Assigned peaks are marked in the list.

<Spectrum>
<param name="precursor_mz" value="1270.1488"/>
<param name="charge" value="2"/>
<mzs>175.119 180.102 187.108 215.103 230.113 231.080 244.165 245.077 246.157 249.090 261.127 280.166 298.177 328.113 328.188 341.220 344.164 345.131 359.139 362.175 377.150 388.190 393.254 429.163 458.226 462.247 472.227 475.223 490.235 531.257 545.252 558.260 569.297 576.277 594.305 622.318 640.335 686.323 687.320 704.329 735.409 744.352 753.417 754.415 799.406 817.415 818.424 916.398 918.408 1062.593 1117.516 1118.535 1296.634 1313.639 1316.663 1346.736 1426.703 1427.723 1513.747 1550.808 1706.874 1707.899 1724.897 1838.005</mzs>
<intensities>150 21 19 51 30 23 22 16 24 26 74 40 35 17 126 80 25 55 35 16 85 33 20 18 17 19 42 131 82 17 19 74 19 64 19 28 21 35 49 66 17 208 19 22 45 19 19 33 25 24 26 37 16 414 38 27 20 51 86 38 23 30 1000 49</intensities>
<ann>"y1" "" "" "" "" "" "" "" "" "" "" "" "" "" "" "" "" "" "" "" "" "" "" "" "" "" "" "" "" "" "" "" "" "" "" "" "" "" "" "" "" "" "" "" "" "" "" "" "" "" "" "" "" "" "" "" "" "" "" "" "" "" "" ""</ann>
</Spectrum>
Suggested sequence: PFGPPRAFIRHHGSSVDSAPPPGR
Est. probability: 0.35
Lower-ranked matches: n/a

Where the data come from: This sample is of Homo sapiens origin. The sample: strain: HEK293T; material: cells; treatment: insulin; dose: 100 nM; time: 30 min; extract: anti-FLAG immunoprecipitation. Protein digestion was performed with trypsin. The data come from Orbitrap Fusion Lumos. Multiply charged fragments may be listed at their singly charged m/z, since the data were charge-deconvoluted.